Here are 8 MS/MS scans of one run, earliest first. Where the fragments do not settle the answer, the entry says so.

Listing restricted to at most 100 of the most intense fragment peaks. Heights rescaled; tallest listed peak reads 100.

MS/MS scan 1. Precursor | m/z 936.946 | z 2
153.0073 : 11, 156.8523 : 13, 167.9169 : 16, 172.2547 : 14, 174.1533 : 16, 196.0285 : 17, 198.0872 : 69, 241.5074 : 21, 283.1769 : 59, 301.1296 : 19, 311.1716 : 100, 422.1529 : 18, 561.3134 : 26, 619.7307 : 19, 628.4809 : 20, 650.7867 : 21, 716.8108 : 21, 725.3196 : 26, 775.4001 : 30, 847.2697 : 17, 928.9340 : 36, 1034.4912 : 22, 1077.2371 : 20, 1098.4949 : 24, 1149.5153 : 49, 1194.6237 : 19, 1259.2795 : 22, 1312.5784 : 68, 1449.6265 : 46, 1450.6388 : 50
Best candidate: (+26.02)-NGLIHYDSGDNSANNKK
Conf.: 0.40
Other contenders: none found
Fragment ions: 198.0872 is b2, 283.1769 is a3, 301.1296 is internal-HY, 311.1716 is b3, 561.3134 is b5, 716.8108 is y13-17^2+, 725.3196 is y13^2+, 775.4001 is y7, 1034.4912 is y10, 1098.4949 is b10, 1149.5153 is y11, 1312.5784 is y12, 1449.6265 is y13, 1450.6388 is y13 isotope

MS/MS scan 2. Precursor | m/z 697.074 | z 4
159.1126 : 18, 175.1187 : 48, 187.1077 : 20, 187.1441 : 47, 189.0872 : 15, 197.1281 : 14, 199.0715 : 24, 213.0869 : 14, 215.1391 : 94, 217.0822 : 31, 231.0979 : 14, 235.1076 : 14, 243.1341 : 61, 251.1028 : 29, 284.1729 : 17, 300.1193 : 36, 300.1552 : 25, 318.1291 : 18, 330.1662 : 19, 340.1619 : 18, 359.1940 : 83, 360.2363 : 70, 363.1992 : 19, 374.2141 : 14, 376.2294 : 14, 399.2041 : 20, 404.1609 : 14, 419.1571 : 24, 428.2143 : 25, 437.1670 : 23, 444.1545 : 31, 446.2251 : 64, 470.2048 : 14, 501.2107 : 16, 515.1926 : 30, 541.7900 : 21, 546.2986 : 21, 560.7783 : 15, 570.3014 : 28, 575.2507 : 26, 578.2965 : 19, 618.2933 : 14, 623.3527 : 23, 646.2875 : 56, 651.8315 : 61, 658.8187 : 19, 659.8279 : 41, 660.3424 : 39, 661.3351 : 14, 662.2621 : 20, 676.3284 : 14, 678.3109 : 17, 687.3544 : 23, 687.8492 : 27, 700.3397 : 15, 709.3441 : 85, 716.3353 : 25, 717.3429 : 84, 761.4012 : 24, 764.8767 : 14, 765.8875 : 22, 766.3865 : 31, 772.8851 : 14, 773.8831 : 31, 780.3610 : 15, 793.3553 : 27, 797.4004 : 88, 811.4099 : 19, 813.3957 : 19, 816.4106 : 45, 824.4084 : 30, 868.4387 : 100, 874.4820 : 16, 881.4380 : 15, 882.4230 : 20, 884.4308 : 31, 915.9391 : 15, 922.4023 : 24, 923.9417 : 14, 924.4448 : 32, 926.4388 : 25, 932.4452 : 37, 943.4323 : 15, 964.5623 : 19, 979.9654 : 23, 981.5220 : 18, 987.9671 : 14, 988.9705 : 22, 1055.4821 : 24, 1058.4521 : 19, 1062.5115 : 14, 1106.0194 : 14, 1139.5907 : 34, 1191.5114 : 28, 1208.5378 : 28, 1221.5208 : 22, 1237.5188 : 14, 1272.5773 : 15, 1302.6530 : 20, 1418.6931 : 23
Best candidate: unassigned

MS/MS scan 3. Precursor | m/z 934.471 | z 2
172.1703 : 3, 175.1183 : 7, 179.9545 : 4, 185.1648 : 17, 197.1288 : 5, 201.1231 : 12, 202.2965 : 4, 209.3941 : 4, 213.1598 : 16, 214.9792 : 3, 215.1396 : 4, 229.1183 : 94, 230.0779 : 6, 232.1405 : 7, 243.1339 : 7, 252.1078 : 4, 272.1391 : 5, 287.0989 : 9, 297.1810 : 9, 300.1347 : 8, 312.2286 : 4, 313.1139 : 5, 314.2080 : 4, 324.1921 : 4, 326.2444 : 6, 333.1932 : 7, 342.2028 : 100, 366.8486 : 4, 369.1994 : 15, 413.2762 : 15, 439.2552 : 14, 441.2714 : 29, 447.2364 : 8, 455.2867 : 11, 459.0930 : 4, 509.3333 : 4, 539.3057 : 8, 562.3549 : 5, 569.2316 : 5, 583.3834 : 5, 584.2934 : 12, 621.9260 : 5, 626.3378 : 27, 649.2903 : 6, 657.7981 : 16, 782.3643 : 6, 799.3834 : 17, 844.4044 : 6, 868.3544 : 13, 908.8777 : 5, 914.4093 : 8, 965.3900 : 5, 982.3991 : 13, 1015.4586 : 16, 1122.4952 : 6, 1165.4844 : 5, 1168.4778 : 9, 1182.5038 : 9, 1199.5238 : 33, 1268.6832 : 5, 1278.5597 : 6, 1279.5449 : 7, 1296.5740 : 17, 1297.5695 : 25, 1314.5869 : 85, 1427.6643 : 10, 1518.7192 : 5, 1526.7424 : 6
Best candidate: VELVLPW(+15.99)TDNTHNWK
Conf.: 0.65
Other contenders: none found
Fragment ions: 185.1648 is internal-LV-28, 201.1231 is a2, 213.1598 is internal-LV, 215.1396 is internal-EL-28, 229.1183 is b2, 230.0779 is internal-DN, 243.1339 is internal-EL, 252.1078 is internal-HN, 272.1391 is internal-PW(+15.99)-28, 300.1347 is internal-PW(+15.99), 314.2080 is a3, 324.1921 is b3-18, 326.2444 is internal-LVL, 333.1932 is y2, 342.2028 is b3, 413.2762 is a4, 441.2714 is b4, 447.2364 is y3, 455.2867 is internal-ELVL, 584.2934 is y4, 649.2903 is y10-17^2+, 657.7981 is y10^2+, 782.3643 is y6-17, 799.3834 is y6, 914.4093 is y7, 1015.4586 is y8, 1199.5238 is y9-18, 1296.5740 is y10-18, 1297.5695 is y10-17, 1314.5869 is y10, 1427.6643 is y11, 1518.7192 is b13-17, 1526.7424 is y12

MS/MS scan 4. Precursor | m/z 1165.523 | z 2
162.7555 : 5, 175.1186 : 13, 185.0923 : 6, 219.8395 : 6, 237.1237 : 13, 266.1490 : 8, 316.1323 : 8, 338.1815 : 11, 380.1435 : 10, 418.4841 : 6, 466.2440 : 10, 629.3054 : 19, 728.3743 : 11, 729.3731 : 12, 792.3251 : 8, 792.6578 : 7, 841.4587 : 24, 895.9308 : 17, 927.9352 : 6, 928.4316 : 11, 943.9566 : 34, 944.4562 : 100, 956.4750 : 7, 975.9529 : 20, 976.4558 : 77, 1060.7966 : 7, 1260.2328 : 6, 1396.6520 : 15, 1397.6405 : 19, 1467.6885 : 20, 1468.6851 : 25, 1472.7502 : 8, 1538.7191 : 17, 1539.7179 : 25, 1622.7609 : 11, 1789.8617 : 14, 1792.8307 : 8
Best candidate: TYDPPAM(+15.99)AAN(-17.03)GTANDIVYQYR
Conf.: 0.35
Other contenders: TYDPPAM(+15.99)AANGTAN(-17.03)DIVYQYR (confidence 0.35)
The fragments leave the site open.
Fragment ions, taking the likeliest candidate: 175.1186 is y1, 237.1237 is a2, 266.1490 is internal-PPA, 316.1323 is internal-PAM(+15.99), 338.1815 is y2, 380.1435 is b3, 466.2440 is y3, 629.3054 is y4, 728.3743 is y5, 792.3251 is b7, 841.4587 is y6, 943.9566 is y18-64^2+, 956.4750 is y7, 975.9529 is y18^2+, 1396.6520 is y12, 1467.6885 is y13, 1468.6851 is y13 isotope, 1538.7191 is y14, 1539.7179 is y14 isotope, 1789.8617 is y17-64

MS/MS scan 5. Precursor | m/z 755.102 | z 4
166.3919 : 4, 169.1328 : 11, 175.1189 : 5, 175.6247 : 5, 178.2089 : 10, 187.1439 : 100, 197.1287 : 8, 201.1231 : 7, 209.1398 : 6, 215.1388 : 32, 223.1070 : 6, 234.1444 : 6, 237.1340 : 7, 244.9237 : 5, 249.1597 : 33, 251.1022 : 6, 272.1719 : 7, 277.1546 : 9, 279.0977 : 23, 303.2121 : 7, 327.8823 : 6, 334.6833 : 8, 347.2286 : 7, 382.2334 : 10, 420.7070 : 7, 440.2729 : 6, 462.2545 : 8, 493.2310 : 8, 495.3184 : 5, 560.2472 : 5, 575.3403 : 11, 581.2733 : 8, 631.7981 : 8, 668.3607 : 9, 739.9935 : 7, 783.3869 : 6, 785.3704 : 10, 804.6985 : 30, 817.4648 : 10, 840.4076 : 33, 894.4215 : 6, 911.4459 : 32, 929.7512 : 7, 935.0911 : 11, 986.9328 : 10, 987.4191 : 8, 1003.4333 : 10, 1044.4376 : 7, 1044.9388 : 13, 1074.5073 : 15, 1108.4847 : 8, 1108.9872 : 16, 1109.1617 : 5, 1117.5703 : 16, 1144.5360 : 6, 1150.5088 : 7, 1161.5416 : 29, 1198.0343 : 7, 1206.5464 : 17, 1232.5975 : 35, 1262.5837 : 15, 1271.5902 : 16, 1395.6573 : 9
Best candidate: TLYDIPVKDTEDW(+31.99)FTSYAGDNNHKR
Conf.: 0.80
Other contenders: none found
Fragment ions: 175.1189 is y1, 187.1439 is a2, 197.1287 is b2-18, 215.1388 is b2, 223.1070 is internal-SY-28, 249.1597 is internal-LY-28, 251.1022 is internal-SY, 277.1546 is internal-LY, 279.0977 is internal-YD, 303.2121 is y2, 334.6833 is y5^2+, 420.7070 is y7^2+, 440.2729 is y3, 493.2310 is b4, 581.2733 is y10^2+, 631.7981 is y11^2+, 668.3607 is y5, 783.3869 is y6, 804.6985 is y20^3+, 840.4076 is y7, 894.4215 is y8-17, 911.4459 is y8, 935.0911 is y23^3+, 986.9328 is y16^2+, 1044.4376 is y17^2+, 1044.9388 is y17^2+ isotope, 1074.5073 is y9, 1108.4847 is y18^2+, 1108.9872 is y18^2+ isotope, 1161.5416 is y10, 1198.0343 is y20-17^2+, 1206.5464 is y20^2+, 1262.5837 is y11

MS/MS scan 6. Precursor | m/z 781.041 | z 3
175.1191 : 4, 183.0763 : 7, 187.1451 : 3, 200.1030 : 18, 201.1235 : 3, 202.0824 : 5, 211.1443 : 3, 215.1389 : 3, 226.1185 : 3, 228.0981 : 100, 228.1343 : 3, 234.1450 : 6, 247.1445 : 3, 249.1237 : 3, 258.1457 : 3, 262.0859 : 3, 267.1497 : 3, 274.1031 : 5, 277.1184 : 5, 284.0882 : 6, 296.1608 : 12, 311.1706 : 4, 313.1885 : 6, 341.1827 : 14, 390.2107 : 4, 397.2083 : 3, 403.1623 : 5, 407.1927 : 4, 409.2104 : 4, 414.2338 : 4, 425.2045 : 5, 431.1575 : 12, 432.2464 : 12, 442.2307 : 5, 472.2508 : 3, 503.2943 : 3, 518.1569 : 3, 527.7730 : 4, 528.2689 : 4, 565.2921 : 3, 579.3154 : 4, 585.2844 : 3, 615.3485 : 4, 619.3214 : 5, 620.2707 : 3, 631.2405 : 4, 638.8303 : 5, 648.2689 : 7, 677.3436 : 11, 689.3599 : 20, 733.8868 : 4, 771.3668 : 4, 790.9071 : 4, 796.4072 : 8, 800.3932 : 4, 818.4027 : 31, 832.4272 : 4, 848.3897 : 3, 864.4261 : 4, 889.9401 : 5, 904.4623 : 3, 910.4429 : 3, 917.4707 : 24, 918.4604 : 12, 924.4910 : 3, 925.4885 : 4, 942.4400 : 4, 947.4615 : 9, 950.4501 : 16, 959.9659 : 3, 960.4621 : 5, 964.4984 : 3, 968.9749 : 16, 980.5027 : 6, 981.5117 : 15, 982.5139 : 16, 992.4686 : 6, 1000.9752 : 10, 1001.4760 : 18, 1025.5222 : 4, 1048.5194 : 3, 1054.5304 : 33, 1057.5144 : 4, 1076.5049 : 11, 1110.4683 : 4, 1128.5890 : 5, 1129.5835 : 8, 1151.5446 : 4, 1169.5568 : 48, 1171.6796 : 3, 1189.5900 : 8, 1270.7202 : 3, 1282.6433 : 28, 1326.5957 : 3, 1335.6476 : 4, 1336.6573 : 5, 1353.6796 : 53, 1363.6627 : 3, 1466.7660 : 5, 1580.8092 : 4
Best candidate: (+26.02)-SNITGDM(+15.99)NIAIDHVEGELTNR
Conf.: 0.80
Other contenders: none found
Fragment ions: 175.1191 is y1, 187.1451 is internal-IT-28, 200.1030 is a2, 215.1389 is internal-IT, 228.0981 is b2, 228.1343 is internal-NI, 262.0859 is internal-M(+15.99)N, 274.1031 is internal-TGD, 313.1885 is a3, 341.1827 is b3, 390.2107 is y3, 414.2338 is a4, 425.2045 is b4-17, 442.2307 is b4, 503.2943 is y4, 527.7730 is y9^2+, 585.2844 is y10^2+, 677.3436 is y12^2+, 689.3599 is y6, 733.8868 is y13^2+, 790.9071 is y14^2+, 800.3932 is y7-18, 818.4027 is y7, 832.4272 is y15-64^2+, 864.4261 is y15^2+, 917.4707 is y8, 950.4501 is y17^2+, 968.9749 is y18-64^2+, 992.4686 is y18-17^2+, 1000.9752 is y18^2+, 1001.4760 is y18^2+ isotope, 1025.5222 is y19-64^2+, 1048.5194 is y19-18^2+, 1054.5304 is y9, 1057.5144 is y19^2+, 1151.5446 is y10-18, 1169.5568 is y10, 1282.6433 is y11, 1336.6573 is y12-17, 1353.6796 is y12, 1466.7660 is y13, 1580.8092 is y14

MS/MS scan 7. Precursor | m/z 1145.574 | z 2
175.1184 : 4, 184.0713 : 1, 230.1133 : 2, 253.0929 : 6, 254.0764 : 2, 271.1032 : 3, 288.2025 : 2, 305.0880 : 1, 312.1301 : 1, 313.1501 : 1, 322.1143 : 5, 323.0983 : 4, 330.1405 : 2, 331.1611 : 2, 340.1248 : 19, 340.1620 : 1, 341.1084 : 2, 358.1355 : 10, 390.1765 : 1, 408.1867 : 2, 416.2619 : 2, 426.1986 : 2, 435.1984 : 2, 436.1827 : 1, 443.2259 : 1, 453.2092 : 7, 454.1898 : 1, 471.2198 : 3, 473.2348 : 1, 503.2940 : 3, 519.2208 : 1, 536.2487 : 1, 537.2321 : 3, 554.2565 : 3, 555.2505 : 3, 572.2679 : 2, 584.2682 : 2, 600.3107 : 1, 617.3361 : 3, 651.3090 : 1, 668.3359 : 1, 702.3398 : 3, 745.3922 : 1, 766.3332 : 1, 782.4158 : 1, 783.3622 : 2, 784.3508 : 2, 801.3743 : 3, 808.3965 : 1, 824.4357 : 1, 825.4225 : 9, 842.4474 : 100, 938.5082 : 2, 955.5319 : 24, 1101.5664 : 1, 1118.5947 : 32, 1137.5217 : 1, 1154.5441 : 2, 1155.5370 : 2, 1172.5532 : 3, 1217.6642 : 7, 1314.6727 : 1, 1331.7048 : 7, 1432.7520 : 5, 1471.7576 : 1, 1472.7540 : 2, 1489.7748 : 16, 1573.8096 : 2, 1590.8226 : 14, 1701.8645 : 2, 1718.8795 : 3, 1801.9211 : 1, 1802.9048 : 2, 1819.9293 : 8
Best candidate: (+42.01)-NNSITQTGTNVYLPQNSQLR
Conf.: 0.75
Other contenders: none found
Fragment ions: 175.1184 is y1, 230.1133 is internal-TQ, 253.0929 is b2-18, 254.0764 is b2-17, 271.1032 is b2, 288.2025 is y2, 313.1501 is internal-TQT-18, 330.1405 is a3, 331.1611 is internal-TQT, 340.1248 is b3-18, 340.1620 is internal-PQN, 341.1084 is b3-17, 358.1355 is b3, 416.2619 is y3, 443.2259 is a4, 453.2092 is b4-18, 454.1898 is b4-17, 471.2198 is b4, 503.2940 is y4, 554.2565 is b5-18, 555.2505 is internal-PQNSQ, 572.2679 is b5, 600.3107 is y5-17, 617.3361 is y5, 668.3359 is internal-PQNSQL, 745.3922 is y6, 783.3622 is b7-18, 784.3508 is b7-17, 801.3743 is b7, 824.4357 is y7-18, 825.4225 is y7-17, 842.4474 is y7, 938.5082 is y8-17, 955.5319 is y8, 1101.5664 is y9-17, 1118.5947 is y9, 1154.5441 is b11-18, 1155.5370 is b11-17, 1172.5532 is b11, 1217.6642 is y10, 1314.6727 is y11-17, 1331.7048 is y11, 1432.7520 is y12, 1471.7576 is y13-18, 1472.7540 is y13-17, 1489.7748 is y13, 1573.8096 is y14-17, 1590.8226 is y14, 1701.8645 is y15-17, 1718.8795 is y15, 1801.9211 is y16-18, 1802.9048 is y16-17, 1819.9293 is y16

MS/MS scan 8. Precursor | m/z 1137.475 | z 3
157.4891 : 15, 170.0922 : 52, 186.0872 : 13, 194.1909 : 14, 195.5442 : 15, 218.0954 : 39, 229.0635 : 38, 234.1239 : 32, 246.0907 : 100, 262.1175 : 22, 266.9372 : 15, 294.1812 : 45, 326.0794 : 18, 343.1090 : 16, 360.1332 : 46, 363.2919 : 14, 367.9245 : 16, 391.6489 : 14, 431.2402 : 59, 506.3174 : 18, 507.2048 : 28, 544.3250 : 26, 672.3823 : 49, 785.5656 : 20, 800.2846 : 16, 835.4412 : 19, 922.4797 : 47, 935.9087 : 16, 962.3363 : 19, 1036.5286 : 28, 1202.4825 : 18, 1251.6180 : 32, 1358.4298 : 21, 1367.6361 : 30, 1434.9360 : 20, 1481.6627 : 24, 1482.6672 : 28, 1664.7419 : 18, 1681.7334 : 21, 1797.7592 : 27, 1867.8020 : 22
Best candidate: NMNFTN(+0.98)ANNSSTVMSDAEDDNTNSYGALHFK
Conf.: 0.25
Other contenders: NMNFTNAN(+0.98)NSSTVMSDAEDDNTNSYGALHFK (confidence 0.20); NMNFTNANN(+0.98)SSTVMSDAEDDNTNSYGALHFK (confidence 0.20); NMNFTNANNSSTVMSDAEDDN(+0.98)TNSYGALHFK (confidence 0.10)
The fragments leave the site open.
Fragment ions, taking the likeliest candidate: 186.0872 is internal-AN, 218.0954 is a2, 229.0635 is b2-17, 234.1239 is internal-NF-28, 246.0907 is b2, 262.1175 is internal-NF, 294.1812 is y2, 343.1090 is b3-17, 360.1332 is b3, 431.2402 is y3, 507.2048 is b4, 544.3250 is y4, 672.3823 is y6, 835.4412 is y7, 922.4797 is y8, 1036.5286 is y9, 1251.6180 is y11, 1481.6627 is y13, 1482.6672 is y13 isotope, 1681.7334 is y15

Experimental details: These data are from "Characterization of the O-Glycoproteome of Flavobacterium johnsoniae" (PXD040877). The biological source of the sample is Flavobacterium johnsoniae UW101. The sample: strain: UW101; extract: SDS-PAGE gel bands, trypsin digest. Proteolysis: trypsin. The mass spectrometer was Orbitrap Fusion Lumos.